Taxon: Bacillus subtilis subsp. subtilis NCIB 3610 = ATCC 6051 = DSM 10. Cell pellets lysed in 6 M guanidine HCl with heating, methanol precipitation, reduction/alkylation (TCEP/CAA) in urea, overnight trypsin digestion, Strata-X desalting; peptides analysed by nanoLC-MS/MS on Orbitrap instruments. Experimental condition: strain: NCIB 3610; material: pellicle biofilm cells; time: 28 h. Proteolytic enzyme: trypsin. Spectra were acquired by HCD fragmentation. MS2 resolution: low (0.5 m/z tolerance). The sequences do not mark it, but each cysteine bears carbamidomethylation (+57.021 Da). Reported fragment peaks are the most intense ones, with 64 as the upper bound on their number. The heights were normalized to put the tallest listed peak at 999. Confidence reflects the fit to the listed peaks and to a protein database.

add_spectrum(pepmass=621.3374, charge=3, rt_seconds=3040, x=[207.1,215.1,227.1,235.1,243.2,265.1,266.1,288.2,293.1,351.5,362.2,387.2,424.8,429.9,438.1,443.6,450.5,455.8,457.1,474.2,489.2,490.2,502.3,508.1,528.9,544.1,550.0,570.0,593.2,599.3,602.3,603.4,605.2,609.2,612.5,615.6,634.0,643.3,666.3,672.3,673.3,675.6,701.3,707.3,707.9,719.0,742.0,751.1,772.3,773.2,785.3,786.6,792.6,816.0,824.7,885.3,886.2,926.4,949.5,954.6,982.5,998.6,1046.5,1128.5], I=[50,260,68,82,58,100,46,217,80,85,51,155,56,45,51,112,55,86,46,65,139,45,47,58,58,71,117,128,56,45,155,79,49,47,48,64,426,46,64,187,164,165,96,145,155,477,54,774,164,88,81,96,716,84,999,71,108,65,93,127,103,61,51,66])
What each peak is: 824.7 y15++, 751.1 y14++, 634.0 y12++, 215.1 b2+, 288.2 y2+, 772.3 y7+, 602.3 y5+, 707.9 y13++, 489.2 y4+, 570.0 y10++, 550.0 y15+++, 443.6 y8++, 982.5 y9+, 701.3 y6+, 773.2 y7+ M+1, 603.4 y5+ M+1, 742.0 y14-H2O++, 362.2 b3+, 490.2 y4+ M+1
Top candidate: DVFSM[+15.9949]GARPIAVLNSLR
Probability: 99%
Not ruled out: none found
Modifications: oxidation on M5; Monoisotopic mass: 1860.9880 Da; Precursor error: +1.3 ppm; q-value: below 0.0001; Observed mass: 1860.990 Da; Order not fixed by the main ion series: D1-V2, G6-A7, N14-S15, L16-R17